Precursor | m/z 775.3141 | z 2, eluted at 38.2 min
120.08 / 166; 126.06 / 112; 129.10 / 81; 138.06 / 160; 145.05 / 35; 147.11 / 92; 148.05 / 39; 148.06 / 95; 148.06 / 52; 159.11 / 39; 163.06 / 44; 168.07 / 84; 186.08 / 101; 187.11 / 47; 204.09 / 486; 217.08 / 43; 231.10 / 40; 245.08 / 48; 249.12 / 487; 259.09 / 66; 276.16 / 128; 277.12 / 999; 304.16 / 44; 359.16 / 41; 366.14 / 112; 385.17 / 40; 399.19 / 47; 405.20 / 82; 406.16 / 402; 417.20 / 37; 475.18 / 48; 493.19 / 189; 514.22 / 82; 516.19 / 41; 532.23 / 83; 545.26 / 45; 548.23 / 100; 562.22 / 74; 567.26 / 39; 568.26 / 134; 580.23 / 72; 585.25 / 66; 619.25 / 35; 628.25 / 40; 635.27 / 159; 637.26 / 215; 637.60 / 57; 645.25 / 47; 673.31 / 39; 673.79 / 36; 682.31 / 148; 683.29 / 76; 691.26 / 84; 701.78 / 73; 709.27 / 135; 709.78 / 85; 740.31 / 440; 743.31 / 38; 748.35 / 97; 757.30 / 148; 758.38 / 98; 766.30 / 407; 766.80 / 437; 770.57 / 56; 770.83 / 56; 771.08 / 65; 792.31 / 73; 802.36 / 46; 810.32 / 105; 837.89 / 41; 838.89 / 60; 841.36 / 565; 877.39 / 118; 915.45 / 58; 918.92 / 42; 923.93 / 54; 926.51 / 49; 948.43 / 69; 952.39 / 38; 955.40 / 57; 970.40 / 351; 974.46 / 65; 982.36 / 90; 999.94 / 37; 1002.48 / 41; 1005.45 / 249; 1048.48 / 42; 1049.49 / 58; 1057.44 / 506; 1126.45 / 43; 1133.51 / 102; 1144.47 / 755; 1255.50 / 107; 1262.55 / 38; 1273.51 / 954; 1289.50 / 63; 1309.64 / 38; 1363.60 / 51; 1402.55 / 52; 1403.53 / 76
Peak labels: 147.11 -> y1 +K, 276.16 -> y2 +E, 405.20 -> y3 +E, 568.26 -> y4 +Y, 683.29 -> y5 +D, 740.31 -> y6 +G, 841.36 -> y7 +T, 970.40 -> y8 +E, 1057.44 -> y9 +S, 1144.47 -> y10 +S, 1273.51 -> y11 +E, 637.26 -> y11^2, 1402.55 -> y12 +E, 701.78 -> y12^2, 277.12 -> b2 +FE, 406.16 -> b3 +E, 493.19 -> b4 +S, 580.23 -> b5 +S, 709.27 -> b6 +E, 810.32 -> b7 +T, 982.36 -> b9 +GD, 129.10 -> y1-18, 952.39 -> y8-18, 1126.45 -> y10-18, 1255.50 -> y11-18, 628.25 -> y11-18^2, 475.18 -> b4-18, 562.22 -> b5-18, 691.26 -> b6-18, 792.31 -> b7-18, 249.12 -> a2, 766.30 -> prec-18^2, 766.80 -> prec-17^2, 217.08 -> ES internal, 231.10 -> ET internal, 259.09 -> EE internal, 120.08 -> F immonium
Hits:
- FEESSETGDYEEK | secure
PTMs: none | Elemental formula: C65H92N14O30 | Calculated monoisotopic mass: 1548.6104 Da | Intensity explained: 65% | Backbone bonds with an ion: 12 of 12 | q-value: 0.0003 | Observed mass: 1548.614 Da | Cleavage: one end was not made by the enzyme | Order not shown by the fragments: none

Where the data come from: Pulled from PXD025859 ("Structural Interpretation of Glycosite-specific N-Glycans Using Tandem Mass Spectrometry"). Conditions of this sample: organism: Mus musculus; material: brain; treatment: sialidase. The digestion used trypsin. MS/MS on Orbitrap Fusion Lumos, fragmentation by HCD.